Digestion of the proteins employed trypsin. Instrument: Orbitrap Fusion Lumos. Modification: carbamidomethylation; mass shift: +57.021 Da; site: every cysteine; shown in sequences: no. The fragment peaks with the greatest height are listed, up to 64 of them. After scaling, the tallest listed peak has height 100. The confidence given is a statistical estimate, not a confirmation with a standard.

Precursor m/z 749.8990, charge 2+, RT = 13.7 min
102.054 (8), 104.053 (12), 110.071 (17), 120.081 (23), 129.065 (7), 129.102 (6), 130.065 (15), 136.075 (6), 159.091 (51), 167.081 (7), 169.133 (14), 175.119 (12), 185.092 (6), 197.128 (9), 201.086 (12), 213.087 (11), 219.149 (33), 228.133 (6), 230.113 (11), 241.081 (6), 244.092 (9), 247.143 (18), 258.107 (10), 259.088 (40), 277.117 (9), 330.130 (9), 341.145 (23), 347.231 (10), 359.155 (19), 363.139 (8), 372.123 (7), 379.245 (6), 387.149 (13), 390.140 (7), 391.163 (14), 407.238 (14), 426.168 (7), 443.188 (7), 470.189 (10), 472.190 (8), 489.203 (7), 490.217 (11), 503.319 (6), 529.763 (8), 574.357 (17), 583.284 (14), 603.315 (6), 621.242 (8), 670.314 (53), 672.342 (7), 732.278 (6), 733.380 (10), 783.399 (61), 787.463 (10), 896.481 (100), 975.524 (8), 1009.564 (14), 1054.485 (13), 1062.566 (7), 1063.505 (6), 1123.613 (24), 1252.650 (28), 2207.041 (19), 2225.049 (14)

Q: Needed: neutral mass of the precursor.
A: Evaluating 2 × (m/z − 1.00728) gives 1497.783 Da.

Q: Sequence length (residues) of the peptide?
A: 13 residues in total.

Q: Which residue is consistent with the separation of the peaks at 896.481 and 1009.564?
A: A difference of 113.083 is observed; it matches leucine or isoleucine (L/I), residue mass 113.084.

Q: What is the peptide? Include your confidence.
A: VFENILLSSYTGR
Probability: 99%
Alternatives: none

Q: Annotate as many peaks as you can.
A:
- y8, 896.481
- y7, 783.399
- y6, 670.314
- a2, 219.149
- y11, 1252.650
- y10, 1123.613
- imm. F, 120.081
- b2, 247.143
- internal FEN, 391.163
- y5, 583.284
- y9, 1009.564
- y1, 175.119
- internal FE, 277.117
- internal EN, 244.092
- imm. E, 102.054
- b5, 603.315
- imm. Y, 136.075
- internal NI, 228.133

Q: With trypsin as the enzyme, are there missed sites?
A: It has none.

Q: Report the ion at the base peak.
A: The ion y8 gives the peak at m/z 896.481; it corresponds to the last 8 residues (LLSSYTGR), charge 1+.

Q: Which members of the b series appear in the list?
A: b2 and b5.